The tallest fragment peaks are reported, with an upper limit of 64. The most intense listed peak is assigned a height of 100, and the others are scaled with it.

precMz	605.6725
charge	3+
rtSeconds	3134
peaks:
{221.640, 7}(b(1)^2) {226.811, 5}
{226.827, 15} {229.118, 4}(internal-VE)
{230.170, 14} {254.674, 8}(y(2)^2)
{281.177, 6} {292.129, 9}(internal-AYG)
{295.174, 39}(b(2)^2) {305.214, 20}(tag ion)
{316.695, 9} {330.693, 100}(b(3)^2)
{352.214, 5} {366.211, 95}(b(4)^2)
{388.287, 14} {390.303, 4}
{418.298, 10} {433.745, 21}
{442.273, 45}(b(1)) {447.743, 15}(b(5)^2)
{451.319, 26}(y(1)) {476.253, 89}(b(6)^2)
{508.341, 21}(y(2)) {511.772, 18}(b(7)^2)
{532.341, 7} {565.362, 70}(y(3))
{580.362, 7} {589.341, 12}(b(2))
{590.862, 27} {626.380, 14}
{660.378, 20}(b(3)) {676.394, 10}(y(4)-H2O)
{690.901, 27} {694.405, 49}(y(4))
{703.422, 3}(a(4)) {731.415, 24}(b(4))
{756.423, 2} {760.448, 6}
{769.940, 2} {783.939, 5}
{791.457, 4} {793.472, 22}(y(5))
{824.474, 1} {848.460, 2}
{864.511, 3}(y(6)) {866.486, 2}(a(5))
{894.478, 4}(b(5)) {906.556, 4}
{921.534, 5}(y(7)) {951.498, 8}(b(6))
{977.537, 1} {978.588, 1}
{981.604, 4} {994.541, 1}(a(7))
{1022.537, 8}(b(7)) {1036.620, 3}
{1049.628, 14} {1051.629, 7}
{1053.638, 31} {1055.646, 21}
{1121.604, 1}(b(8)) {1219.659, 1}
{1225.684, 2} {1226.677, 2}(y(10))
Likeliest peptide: (+304.21)-HFAAYGAVEGGK(+304.21) - 0.99
Molecular formula: C71[13C]14H129N17[15N]4O22 | Calculated mass: 1813.9972 Da | Precursor error: -0.8 ppm | Matched intensity: 71% | Backbone bonds with an ion: 11 of 11 | Order taken from the database: none

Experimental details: Proteolysis was carried out with trypsin. Which instrument? Orbitrap Fusion Lumos.